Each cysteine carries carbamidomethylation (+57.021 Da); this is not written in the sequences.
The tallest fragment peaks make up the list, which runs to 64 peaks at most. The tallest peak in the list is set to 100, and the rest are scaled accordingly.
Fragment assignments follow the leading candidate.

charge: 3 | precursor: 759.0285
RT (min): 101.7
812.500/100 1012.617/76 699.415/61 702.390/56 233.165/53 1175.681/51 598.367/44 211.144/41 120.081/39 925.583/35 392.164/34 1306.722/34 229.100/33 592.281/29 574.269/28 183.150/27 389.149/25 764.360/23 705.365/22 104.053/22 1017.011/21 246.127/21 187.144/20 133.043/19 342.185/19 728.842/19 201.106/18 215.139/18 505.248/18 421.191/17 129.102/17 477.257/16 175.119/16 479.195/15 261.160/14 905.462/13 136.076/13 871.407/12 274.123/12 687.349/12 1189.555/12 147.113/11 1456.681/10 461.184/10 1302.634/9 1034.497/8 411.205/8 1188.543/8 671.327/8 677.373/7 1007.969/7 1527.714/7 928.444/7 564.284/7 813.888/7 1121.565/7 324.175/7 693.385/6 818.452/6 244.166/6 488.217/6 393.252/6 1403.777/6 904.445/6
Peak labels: 120.081 -> imm(F), 129.102 -> y1-H2O, 133.043 -> imm(C(cam)), 136.076 -> imm(Y), 147.113 -> y1, 233.165 -> a2, 261.160 -> b2, 393.252 -> y3, 421.191 -> b3, 671.327 -> y11++, 728.842 -> y12++, 764.360 -> y13++, 813.888 -> y14++, 871.407 -> y15++, 1007.969 -> y17++, 1121.565 -> y9, 1456.681 -> y12, 1527.714 -> y13
Candidate: FICLDVAN(+0.98)GYSEHFVEFVK
Estimated confidence: confident
PTMs: deamidation on N8 | Elemental formula: C106H151N23O31S | Calculated monoisotopic mass: 2274.0667 Da | From protein: GMP reductase 1 (Gmpr, Q9DCZ1) | Measured neutral mass: 2274.064 Da | Order not shown by the fragments: F1-I2, G9-Y10, S11-E16, F17-V18

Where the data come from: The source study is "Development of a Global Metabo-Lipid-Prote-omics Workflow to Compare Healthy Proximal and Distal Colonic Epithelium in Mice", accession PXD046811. Sample species: Mus musculus. The peptides come from proteins digested with trypsin. Instrument: Q Exactive HF-X, HCD.